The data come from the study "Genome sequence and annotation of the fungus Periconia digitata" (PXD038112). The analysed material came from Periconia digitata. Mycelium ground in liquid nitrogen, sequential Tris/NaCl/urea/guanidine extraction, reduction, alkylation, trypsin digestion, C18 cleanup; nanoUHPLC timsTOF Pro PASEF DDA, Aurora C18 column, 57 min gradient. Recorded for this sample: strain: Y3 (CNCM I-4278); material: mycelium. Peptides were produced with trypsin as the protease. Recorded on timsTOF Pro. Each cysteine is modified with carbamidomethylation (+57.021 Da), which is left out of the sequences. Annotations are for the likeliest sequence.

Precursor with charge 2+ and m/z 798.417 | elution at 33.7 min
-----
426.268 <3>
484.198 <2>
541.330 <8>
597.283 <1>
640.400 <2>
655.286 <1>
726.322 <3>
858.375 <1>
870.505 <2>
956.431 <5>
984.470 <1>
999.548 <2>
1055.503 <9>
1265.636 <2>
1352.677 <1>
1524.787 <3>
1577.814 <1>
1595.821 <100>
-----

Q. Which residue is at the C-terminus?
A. P, proline.

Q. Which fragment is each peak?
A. 426.27 is y4-H2O, 484.20 is b5, 541.33 is y5, 597.28 is b6, 640.40 is y6, 655.29 is int. PGEELE, 726.32 is b7, 870.51 is y8, 956.43 is b9, 999.55 is y9, 1055.50 is b10, 1265.64 is b12, 1352.68 is b13, 1524.79 is y14, 1595.82 is precursor

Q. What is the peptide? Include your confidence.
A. APGEELEMVVPISKP
Est. probability: 0.99

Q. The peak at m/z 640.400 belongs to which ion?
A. The peak at m/z 640.400 is assigned to y6, which represents the last 6 residues (VPISKP), charge 1+.

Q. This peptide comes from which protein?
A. Glutamine synthetase (PDIGIT_LOCUS3313, A0A9W4XJ08), residues 369 to 383.

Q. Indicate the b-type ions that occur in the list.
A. b5, b6, b7, b9, b10, b12 and b13.